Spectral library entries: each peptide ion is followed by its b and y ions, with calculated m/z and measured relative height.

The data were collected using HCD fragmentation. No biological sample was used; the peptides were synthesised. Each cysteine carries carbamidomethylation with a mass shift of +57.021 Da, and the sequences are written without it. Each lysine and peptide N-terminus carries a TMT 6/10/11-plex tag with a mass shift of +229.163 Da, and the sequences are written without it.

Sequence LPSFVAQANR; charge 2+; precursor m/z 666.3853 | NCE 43
175.119	46	y1
289.162	8	y2
343.254	95	b1
360.199	11	y3
440.307	2	b2
488.258	10	y4
527.339	15	b3
559.295	17	y5
658.363	11	y6
674.407	44	b4
773.476	22	b5
805.432	10	y7
844.513	12	b6
892.464	13	y8
989.516	100	y9

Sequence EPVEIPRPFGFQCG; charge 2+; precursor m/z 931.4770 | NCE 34
236.070	5	y2
359.213	100	b1
364.129	3	y3
456.266	4	b2
525.811	3	b7(2+)
555.334	6	b3
647.871	1	b9(2+)
676.382	2	b10(2+)
684.377	26	b4
749.916	1	b11(2+)
752.374	2	y13(2+)
797.461	20	b5
812.340	8	y7
813.946	5	b12(2+)
893.961	3	b13(2+)
1050.615	2	b7
1065.493	18	y9
1178.578	14	y10
1307.620	7	y11
1406.688	3	y12
1503.741	53	y13

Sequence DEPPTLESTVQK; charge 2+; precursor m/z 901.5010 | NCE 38
345.197	82	b1
376.276	38	y1
474.240	100	b2
504.334	36	y2
571.292	21	b3
603.403	15	y3
616.358	2	y9(2+)
664.885	26	y10(2+)
668.345	2	b4
704.450	11	y4
769.393	10	b5
791.482	22	y5
882.477	7	b6
920.525	12	y6
1011.520	7	b7
1033.609	7	y7
1098.552	3	b8
1134.657	4	y8
1199.599	4	b9
1231.710	10	y9
1298.668	3	b10
1328.762	20	y10
1426.726	2	b11
1457.805	2	y11

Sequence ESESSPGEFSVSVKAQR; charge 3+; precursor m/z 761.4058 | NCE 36
175.119	54	y1
303.178	6	y2
359.213	44	b1
366.240	4	y4(2+)
374.215	13	y3
415.774	6	y5(2+)
446.245	13	b2
459.290	14	y6(2+)
508.824	10	y7(2+)
552.340	14	y8(2+)
575.287	32	b3
625.875	53	y9(2+)
662.319	32	b4
690.396	7	y10(2+)
718.907	3	y11(2+)
731.473	15	y4
749.352	100	b5
767.433	56	y12(2+)
810.949	17	y13(2+)
830.541	10	y5
854.465	29	y14(2+)
903.426	25	b7
917.573	42	y6
918.986	10	y15(2+)
955.001	16	b14(2+)
962.502	38	y16(2+)
990.520	10	b15(2+)
1016.641	18	y7
1032.468	57	b8
1054.549	45	b16(2+)
1103.673	30	y8
1179.537	9	b9
1250.742	17	y9
1266.569	10	b10
1365.637	4	b11
1379.784	6	y10
1436.806	7	y11
1452.669	3	b12
1533.859	19	y12
1620.891	4	y13
1707.923	3	y14

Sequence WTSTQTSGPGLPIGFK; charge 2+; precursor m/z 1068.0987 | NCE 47
376.276	68	y1
416.250	100	b1
517.297	50	b2
523.344	21	y2
580.366	58	y3
604.329	36	b3
693.450	10	y4
705.377	23	b4
790.502	36	y5
833.435	20	b5
903.586	2	y6
934.483	8	b6
1021.515	6	b7
1078.537	8	b8
1232.611	2	b10